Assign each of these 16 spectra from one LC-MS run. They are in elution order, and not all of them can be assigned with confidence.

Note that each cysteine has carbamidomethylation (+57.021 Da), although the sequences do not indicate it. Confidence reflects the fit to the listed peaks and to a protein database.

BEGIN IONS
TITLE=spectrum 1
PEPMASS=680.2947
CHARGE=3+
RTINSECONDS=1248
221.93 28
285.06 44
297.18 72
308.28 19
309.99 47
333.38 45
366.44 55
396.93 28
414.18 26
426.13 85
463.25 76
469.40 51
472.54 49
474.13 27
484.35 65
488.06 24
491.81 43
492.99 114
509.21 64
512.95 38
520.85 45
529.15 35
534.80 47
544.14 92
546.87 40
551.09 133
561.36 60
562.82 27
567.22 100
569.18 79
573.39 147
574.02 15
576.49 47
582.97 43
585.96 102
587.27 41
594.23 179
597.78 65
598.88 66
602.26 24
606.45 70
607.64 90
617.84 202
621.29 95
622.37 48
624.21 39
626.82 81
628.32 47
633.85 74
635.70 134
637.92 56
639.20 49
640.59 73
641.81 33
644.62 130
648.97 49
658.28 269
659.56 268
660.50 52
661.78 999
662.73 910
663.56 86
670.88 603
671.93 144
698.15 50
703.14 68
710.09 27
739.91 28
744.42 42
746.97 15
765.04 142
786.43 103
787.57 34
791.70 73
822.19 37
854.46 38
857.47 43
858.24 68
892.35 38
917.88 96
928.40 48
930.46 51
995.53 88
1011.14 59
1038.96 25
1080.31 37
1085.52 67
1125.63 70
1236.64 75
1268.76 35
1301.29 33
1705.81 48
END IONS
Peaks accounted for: none
Interpretation: unknown

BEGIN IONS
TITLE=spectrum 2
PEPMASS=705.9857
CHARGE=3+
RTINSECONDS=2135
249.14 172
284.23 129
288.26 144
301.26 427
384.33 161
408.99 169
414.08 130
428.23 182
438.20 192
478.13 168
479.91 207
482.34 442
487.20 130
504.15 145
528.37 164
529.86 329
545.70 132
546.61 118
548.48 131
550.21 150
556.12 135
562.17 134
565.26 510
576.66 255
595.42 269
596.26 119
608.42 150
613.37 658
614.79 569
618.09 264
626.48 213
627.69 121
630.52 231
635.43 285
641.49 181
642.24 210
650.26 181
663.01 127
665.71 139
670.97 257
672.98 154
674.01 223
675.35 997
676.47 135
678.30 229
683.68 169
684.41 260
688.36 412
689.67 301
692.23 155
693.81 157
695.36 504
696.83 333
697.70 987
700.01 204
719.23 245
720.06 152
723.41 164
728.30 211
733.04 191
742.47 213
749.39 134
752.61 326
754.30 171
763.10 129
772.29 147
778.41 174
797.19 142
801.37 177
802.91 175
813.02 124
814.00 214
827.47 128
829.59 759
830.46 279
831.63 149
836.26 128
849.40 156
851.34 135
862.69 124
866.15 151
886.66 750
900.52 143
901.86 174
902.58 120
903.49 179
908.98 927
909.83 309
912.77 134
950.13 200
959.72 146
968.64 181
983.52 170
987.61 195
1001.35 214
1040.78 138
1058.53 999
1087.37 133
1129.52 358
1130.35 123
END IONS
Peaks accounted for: none
Interpretation: not identified

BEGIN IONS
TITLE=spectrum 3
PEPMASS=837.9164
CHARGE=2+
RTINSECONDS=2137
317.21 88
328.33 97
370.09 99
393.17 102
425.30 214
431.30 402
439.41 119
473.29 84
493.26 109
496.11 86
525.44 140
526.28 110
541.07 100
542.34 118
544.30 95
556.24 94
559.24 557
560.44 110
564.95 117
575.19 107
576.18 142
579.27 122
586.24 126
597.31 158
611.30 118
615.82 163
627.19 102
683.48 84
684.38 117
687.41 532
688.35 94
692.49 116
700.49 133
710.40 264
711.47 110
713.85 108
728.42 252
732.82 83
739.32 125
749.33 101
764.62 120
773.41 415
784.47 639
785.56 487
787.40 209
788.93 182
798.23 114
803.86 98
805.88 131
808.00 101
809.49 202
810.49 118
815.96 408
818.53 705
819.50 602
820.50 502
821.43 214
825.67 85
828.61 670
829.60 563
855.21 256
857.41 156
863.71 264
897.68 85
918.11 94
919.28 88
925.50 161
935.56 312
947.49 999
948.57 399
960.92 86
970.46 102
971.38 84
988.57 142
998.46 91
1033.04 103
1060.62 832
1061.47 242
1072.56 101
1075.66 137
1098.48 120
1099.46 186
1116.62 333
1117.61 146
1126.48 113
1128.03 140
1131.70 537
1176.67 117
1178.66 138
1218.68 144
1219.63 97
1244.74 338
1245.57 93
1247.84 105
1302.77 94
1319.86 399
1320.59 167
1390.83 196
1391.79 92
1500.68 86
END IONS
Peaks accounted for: none
Interpretation: no peptide assigned

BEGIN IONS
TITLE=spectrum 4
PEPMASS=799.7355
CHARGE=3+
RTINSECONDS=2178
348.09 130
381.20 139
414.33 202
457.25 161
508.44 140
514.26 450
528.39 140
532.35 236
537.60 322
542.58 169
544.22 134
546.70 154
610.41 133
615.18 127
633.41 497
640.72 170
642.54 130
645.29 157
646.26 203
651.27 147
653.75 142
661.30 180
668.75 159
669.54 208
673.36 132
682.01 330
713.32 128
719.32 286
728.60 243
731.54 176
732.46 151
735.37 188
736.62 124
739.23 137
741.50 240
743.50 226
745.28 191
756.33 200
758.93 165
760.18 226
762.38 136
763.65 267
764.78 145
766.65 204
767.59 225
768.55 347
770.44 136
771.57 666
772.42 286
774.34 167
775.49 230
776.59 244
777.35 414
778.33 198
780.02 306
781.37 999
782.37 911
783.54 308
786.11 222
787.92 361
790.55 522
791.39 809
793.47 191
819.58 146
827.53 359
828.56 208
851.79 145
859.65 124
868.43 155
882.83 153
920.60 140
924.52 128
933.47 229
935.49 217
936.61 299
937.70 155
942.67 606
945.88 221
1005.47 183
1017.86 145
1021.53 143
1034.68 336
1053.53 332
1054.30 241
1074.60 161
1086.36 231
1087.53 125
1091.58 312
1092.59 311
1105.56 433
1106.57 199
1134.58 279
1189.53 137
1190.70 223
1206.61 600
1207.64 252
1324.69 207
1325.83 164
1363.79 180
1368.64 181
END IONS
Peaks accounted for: none
Interpretation: no peptide assigned

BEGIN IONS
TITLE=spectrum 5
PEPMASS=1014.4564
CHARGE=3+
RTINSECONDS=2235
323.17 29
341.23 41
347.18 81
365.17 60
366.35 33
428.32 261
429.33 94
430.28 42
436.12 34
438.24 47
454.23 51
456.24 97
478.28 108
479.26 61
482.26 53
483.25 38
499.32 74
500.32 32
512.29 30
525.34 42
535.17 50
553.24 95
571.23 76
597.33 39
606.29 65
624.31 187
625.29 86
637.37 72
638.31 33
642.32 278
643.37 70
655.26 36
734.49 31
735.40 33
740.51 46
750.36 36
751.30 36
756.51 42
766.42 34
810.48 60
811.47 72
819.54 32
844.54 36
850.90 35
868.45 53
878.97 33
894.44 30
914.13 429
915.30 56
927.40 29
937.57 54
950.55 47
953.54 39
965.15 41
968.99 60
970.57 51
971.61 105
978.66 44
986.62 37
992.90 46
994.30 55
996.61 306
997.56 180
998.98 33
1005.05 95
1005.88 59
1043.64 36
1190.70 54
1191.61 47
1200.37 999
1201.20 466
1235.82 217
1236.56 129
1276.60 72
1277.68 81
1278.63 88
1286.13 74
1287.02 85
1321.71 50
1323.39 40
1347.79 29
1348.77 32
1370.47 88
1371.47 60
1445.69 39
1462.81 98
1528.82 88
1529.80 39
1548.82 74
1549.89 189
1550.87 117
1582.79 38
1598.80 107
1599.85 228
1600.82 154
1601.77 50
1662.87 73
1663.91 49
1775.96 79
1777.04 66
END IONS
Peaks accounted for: none
Interpretation: not identified

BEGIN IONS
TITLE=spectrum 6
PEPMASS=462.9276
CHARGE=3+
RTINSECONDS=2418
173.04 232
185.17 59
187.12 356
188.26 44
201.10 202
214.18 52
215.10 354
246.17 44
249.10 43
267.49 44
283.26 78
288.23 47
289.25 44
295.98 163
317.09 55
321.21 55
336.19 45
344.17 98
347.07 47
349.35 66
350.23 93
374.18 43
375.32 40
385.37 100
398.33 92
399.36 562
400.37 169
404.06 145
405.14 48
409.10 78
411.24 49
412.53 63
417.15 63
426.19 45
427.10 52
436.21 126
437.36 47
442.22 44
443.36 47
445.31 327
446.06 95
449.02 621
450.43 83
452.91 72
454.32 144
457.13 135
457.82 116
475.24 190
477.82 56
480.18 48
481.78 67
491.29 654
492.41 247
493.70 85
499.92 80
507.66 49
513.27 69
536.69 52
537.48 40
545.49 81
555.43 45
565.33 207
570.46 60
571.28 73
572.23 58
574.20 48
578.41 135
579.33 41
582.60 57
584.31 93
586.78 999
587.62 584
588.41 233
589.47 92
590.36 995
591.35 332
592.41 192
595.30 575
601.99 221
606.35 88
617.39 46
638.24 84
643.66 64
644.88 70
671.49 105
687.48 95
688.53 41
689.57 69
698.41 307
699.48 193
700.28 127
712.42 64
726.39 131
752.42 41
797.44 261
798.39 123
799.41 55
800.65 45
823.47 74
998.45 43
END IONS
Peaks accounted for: a2 187.12; b2 215.10; b3 344.17; y3 347.07; b8 2+ 399.36; y4 475.24; y11 2+ 586.78; y5 590.36; y5 M+1 591.35; b7 726.39; b8 797.44; b8 M+1 798.39
Interpretation: TLELVGLADKGDR (confidence 70%)

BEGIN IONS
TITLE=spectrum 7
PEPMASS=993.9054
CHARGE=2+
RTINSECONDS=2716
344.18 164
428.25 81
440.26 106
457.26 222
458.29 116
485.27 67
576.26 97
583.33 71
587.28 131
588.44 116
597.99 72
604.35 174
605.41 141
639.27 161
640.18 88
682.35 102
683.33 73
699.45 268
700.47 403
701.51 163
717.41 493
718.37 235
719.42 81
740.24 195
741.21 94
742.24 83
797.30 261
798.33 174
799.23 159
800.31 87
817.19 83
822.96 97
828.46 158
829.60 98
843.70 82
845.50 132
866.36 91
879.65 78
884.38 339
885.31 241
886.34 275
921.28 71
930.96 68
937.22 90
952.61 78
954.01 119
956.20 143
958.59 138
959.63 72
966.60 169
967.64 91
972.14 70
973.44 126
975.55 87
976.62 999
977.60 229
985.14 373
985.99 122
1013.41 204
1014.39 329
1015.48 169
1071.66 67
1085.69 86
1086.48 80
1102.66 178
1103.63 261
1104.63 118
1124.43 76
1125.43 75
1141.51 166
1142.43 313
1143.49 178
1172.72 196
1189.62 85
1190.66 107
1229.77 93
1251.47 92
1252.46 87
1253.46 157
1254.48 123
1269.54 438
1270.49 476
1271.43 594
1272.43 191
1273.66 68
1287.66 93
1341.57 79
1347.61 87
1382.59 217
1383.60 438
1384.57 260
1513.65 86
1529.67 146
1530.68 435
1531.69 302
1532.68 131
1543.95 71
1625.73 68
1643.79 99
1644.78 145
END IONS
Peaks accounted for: none
Interpretation: none found

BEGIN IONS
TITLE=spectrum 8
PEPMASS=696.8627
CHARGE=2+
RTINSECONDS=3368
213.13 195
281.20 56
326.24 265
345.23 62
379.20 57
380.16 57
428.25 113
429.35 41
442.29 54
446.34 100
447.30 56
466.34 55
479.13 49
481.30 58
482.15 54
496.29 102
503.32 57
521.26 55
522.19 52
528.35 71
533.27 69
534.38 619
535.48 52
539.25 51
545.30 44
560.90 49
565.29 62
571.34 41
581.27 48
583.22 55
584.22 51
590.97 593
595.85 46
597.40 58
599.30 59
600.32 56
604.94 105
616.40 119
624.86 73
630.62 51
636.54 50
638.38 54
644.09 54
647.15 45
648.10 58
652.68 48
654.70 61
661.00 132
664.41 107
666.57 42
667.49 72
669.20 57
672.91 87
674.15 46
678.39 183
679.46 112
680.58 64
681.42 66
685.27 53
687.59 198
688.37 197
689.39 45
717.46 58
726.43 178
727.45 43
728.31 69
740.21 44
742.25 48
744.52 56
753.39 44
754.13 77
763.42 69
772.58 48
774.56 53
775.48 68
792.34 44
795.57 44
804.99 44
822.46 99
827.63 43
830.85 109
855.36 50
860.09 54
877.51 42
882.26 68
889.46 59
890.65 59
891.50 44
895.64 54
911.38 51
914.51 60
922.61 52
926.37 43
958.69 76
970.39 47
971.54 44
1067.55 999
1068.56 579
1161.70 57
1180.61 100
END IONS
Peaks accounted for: b2 213.13; b3 326.24; y3 379.20; y7 2+ 428.25; y4 466.34; y9 2+ 534.38; y10 2+ 590.97; b6 667.49; y6 726.43; y6 M+1 727.45; y7 855.36; y8 970.39; y9 1067.55; y9 M+1 1068.56; b10 1161.70; y10 1180.61
Interpretation: VILPDEPYSFGR (confidence 98%)

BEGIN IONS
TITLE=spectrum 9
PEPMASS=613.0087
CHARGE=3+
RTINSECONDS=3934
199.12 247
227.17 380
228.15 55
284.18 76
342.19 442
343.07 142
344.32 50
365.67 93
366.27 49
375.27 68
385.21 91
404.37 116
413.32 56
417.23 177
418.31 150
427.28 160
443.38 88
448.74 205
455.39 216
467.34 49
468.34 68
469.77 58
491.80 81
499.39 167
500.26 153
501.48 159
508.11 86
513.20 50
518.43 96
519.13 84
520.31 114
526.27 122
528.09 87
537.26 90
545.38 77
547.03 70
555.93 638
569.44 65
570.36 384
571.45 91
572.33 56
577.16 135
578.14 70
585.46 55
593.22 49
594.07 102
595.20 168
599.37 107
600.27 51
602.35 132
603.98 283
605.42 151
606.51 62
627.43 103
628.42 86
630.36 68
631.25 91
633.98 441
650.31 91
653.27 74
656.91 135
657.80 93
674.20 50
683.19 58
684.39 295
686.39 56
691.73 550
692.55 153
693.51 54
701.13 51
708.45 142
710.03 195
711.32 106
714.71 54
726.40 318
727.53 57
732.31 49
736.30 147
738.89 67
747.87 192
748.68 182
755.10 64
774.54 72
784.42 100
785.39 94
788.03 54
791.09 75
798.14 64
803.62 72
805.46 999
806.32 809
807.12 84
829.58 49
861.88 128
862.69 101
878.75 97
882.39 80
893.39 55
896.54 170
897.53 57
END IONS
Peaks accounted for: none
Interpretation: no reliable match

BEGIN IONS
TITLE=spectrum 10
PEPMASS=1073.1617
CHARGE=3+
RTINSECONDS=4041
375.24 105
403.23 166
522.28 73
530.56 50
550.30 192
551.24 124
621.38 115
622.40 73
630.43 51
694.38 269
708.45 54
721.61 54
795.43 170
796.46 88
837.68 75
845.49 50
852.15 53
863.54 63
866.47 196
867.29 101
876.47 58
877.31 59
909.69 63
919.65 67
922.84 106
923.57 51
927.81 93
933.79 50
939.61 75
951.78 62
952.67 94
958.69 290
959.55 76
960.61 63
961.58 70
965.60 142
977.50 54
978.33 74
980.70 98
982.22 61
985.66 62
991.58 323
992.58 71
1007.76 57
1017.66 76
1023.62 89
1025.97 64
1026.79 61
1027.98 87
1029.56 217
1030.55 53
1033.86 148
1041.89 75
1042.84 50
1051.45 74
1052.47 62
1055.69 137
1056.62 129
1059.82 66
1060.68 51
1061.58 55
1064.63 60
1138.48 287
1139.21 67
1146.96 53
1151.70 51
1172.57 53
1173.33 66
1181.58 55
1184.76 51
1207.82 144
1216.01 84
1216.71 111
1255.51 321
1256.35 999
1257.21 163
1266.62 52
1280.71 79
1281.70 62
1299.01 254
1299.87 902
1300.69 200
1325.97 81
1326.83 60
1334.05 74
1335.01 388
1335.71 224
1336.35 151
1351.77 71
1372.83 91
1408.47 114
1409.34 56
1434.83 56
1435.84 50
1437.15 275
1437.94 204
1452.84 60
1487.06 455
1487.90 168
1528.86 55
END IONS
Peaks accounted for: none
Interpretation: unknown

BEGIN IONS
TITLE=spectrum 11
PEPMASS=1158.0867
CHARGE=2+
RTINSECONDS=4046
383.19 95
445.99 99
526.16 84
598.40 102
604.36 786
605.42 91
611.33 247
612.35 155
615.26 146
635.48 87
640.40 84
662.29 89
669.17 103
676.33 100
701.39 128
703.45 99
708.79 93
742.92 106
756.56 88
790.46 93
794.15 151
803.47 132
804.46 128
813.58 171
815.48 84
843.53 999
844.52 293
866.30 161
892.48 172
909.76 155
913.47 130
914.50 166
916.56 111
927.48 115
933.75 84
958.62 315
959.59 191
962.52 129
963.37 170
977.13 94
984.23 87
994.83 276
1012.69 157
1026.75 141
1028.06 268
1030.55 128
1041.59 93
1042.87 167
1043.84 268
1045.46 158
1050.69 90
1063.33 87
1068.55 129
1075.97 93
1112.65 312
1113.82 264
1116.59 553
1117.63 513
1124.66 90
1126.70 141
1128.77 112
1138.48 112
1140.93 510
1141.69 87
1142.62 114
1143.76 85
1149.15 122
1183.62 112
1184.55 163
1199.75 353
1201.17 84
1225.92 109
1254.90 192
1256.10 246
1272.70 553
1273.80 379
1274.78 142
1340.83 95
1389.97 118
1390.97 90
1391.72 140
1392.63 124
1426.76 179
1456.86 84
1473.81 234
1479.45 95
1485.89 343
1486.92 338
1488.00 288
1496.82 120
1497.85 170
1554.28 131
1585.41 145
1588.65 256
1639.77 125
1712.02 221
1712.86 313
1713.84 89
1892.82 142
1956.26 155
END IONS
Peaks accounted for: y6 604.36; y6 M+1 605.42; a8 703.45; y9 843.53; y9 M+1 844.52; a10 916.56; b10-NH3 927.48; y10 958.62; y10 M+1 959.59; b11-NH3 1026.75; b11 1043.84; y11 1045.46; y12 1116.59; precursor-H2O 2+ 1149.15; b13 1199.75; y14 1272.70; y14 M+1 1273.80; b15-NH3 1340.83; y16 1485.89; y16 M+1 1486.92; b19 1712.02; b21 1956.26
Interpretation: GLDSGMVAVNVGVASDPAAPFGGVK (confidence 60%)

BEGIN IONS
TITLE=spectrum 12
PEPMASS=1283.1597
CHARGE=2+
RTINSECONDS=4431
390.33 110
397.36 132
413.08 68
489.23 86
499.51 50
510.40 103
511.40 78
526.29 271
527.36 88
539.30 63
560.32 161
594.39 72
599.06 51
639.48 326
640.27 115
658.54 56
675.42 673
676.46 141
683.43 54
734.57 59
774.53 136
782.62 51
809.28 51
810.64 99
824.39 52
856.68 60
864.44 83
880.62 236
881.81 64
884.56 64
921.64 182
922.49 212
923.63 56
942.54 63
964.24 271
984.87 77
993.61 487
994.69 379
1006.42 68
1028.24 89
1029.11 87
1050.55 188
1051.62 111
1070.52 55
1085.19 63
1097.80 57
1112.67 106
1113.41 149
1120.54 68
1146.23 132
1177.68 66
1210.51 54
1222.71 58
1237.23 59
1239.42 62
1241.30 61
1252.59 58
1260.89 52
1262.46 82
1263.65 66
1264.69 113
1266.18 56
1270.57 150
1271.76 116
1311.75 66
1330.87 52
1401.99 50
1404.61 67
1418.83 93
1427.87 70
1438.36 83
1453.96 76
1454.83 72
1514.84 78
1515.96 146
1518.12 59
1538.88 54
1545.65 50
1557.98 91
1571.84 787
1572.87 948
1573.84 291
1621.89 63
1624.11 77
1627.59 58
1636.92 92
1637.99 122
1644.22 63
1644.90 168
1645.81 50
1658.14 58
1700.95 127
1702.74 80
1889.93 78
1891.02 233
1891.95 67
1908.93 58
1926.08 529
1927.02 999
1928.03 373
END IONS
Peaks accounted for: none
Interpretation: not identified

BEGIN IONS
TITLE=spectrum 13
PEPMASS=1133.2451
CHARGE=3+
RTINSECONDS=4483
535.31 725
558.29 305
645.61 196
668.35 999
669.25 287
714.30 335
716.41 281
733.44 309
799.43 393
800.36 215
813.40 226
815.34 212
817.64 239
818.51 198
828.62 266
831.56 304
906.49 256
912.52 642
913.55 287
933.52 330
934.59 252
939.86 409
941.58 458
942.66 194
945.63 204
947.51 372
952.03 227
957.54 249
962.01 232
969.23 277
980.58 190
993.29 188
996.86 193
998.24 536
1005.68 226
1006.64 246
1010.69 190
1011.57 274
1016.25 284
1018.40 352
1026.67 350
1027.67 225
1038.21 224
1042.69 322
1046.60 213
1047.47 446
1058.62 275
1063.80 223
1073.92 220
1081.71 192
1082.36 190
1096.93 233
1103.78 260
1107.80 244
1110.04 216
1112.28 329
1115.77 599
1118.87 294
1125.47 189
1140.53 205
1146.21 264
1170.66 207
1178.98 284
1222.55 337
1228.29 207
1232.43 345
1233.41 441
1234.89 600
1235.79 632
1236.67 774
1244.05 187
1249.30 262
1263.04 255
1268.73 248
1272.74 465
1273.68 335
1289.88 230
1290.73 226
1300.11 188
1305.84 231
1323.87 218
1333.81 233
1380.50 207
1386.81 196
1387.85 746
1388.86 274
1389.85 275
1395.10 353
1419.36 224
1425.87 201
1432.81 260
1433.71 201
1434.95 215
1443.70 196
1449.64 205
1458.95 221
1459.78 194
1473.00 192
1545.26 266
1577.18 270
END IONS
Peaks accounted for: none
Interpretation: none found

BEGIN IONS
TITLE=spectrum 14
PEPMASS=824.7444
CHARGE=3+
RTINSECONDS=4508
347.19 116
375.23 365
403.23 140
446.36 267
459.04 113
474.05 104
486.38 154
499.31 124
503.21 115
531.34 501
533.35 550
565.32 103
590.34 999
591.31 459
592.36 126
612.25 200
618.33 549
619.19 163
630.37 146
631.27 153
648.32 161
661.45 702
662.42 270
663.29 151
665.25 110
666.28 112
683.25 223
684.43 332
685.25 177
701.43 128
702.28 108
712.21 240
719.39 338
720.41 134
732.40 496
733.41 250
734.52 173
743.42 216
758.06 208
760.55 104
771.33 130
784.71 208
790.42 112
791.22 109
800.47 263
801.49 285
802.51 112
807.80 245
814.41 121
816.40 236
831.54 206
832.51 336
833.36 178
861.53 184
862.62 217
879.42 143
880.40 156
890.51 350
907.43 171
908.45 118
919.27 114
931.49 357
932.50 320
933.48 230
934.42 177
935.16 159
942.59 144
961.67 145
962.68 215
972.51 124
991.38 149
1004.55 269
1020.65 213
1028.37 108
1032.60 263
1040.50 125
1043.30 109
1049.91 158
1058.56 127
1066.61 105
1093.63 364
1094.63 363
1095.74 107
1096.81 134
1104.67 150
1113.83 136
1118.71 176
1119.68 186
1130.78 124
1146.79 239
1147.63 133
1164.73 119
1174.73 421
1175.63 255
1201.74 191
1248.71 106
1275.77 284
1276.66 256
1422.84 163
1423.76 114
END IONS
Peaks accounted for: none
Interpretation: no reliable match

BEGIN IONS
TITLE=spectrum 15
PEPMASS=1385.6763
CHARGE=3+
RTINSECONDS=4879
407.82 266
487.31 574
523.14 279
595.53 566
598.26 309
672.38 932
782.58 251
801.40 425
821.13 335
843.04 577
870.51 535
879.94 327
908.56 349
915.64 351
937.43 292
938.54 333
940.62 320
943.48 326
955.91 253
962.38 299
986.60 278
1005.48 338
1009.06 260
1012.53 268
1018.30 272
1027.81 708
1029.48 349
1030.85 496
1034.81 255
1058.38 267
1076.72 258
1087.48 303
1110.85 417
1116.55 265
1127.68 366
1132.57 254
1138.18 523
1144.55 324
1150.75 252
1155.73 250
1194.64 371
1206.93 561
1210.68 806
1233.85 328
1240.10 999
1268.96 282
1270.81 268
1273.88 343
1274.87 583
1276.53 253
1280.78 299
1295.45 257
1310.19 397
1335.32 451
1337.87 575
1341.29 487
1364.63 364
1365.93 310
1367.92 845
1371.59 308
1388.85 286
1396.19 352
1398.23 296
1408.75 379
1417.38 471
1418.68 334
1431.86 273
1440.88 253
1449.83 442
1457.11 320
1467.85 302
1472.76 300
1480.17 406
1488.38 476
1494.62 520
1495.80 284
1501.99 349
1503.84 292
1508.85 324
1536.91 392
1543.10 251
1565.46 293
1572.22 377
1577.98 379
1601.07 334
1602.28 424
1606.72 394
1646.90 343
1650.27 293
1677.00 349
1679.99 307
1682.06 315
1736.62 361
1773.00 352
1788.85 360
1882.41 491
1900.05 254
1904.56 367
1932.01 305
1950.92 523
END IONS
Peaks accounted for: none
Interpretation: not identified

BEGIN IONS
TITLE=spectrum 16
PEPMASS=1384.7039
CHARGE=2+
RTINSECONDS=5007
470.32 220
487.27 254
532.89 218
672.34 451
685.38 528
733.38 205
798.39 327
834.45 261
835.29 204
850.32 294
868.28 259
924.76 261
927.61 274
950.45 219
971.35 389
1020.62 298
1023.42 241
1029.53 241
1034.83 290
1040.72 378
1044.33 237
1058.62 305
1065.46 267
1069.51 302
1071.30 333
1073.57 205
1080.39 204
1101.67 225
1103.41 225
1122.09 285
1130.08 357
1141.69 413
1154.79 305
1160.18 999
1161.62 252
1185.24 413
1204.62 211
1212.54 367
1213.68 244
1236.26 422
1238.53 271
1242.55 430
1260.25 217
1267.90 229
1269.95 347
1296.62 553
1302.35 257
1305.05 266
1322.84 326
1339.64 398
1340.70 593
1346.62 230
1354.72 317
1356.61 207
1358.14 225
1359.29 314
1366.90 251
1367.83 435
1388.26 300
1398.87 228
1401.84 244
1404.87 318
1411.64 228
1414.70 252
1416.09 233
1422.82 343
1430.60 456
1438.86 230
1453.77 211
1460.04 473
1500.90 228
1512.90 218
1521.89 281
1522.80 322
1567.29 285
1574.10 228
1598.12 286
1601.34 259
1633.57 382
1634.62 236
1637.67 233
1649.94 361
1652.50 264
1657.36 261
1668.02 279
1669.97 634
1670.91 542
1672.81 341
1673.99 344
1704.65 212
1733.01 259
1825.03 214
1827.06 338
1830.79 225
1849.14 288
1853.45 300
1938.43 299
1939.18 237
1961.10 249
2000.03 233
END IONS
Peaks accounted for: y4-NH3 470.32; y4 487.27; b6 672.34; y6 685.38; y7 798.39; y8 927.61; y9 1040.72; b11-NH3 1212.54; b11-NH3 M+1 1213.68; y12 1339.64; b13-H2O 1411.64; y13 1438.86; y14-H2O 1521.89
Interpretation: EGWSVLNEQGETVALDLEITPQLAR (confidence 70%)

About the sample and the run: Species of origin: Cutibacterium granulosum DSM 20700. The digest was prepared with trypsin. Acquired on Orbitrap Fusion Lumos with CID. Low-resolution MS/MS; allow 0.5 m/z on fragment masses.